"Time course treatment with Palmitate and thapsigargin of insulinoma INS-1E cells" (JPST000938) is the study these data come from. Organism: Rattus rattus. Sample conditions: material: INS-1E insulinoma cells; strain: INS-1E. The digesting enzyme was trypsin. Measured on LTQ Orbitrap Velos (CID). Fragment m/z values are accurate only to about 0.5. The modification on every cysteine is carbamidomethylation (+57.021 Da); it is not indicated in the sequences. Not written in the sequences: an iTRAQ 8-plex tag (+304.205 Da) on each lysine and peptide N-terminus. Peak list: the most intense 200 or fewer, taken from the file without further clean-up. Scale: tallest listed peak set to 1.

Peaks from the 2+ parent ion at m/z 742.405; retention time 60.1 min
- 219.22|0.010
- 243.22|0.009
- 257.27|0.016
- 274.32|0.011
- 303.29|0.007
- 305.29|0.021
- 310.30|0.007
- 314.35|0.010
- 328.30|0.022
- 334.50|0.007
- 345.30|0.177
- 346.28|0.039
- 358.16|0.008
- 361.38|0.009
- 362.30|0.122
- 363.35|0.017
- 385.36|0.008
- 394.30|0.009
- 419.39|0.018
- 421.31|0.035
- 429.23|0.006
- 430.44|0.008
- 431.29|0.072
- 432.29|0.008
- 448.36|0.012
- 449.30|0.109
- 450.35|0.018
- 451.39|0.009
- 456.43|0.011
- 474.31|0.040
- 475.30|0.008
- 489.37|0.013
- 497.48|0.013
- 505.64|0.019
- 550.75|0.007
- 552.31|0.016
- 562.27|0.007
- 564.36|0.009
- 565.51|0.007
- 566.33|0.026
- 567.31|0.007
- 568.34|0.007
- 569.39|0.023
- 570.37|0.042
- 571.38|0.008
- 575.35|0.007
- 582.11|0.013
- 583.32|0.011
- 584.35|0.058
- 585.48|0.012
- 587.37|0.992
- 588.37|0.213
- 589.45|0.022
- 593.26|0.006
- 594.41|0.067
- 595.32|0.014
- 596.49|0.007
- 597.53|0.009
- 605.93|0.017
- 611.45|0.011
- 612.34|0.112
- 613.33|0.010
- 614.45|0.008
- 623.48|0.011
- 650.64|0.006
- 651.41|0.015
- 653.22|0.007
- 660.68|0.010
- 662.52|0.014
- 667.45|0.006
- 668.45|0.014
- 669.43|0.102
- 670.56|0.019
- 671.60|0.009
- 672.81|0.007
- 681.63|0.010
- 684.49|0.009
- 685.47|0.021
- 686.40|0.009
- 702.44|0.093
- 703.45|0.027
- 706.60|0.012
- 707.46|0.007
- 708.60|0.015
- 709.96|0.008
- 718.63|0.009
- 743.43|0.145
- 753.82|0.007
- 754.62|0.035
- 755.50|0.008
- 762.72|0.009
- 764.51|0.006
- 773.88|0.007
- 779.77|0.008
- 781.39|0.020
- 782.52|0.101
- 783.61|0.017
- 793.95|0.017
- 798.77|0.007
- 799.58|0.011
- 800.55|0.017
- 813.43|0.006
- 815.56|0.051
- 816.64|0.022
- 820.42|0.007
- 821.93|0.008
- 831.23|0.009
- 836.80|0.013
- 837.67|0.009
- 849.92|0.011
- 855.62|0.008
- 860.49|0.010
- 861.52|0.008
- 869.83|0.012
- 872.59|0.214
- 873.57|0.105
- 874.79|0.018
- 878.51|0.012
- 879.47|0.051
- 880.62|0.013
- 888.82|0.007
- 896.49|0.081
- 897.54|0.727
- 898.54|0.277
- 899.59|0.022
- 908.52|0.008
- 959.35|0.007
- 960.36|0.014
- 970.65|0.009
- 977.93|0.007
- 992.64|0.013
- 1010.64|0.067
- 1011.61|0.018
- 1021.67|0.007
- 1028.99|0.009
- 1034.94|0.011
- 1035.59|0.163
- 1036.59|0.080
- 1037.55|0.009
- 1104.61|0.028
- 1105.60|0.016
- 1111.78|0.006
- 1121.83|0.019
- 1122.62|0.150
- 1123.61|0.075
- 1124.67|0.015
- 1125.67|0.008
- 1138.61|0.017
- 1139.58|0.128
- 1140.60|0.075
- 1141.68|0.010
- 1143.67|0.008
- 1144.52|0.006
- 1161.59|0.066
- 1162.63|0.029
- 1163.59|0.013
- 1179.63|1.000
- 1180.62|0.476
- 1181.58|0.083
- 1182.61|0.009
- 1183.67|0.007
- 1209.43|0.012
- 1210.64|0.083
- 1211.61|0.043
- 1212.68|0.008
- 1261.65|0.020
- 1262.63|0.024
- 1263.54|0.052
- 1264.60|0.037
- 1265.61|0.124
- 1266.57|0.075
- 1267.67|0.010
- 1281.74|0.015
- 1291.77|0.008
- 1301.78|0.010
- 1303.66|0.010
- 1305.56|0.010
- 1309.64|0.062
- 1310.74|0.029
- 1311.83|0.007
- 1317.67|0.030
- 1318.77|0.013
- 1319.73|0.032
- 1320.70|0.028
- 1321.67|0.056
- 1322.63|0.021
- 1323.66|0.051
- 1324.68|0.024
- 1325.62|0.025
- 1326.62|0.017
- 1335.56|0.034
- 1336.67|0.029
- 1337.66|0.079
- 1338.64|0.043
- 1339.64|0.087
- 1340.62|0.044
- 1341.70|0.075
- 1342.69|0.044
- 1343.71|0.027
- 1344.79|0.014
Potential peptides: {"GSYGLDLEAVR": 0.99}
Modified residues: only the fixed ones; Molecular formula: C58[13C]7H106N17[15N]O21; Monoisotopic mass: 1482.7985 Da; Matched intensity: 54%; Bond coverage: 10 of 10; Precursor neutral mass: 1482.795 Da; Stretches of unproven order: none
Peak assignments: 587.37 -> y5, 897.54 -> b6, 898.54 -> b6 isotope, 872.59 -> y8, 588.37 -> y5 isotope, 345.30 -> y3, 1035.59 -> y9, 1122.62 -> y10, 1139.58 -> b8, 362.30 -> b1, 612.34 -> b3, 449.30 -> b2, 873.57 -> y8 isotope, 669.43 -> b4, 782.52 -> b5, 702.44 -> y6, 1210.64 -> b9, 1036.59 -> y9 isotope, 1140.60 -> b8 isotope, 1123.61 -> y10 isotope, 431.29 -> b2-18, 1010.64 -> b7, 594.41 -> b3-18, 1309.64 -> b10, 584.35 -> a3, 815.56 -> y7, 879.47 -> b6-18, 1211.61 -> b9 isotope, 570.37 -> y5-17, 474.31 -> y4, 421.31 -> a2, 1310.74 -> b10 isotope, 1104.61 -> y10-18, 703.45 -> y6 isotope, 569.39 -> y5-18, 816.64 -> y7 isotope, 328.30 -> y3-17, 685.47 -> y6-17, 670.56 -> b4 isotope, 1011.61 -> b7 isotope, 450.35 -> b2 isotope, 783.61 -> b5 isotope, 363.35 -> b1 isotope, 1105.60 -> y10-18 isotope, 595.32 -> b3-18 isotope, 880.62 -> b6-18 isotope, 613.33 -> b3 isotope, 686.40 -> y6-17 isotope, 432.29 -> b2-18 isotope, 571.38 -> y5-17 isotope, 475.30 -> y4 isotope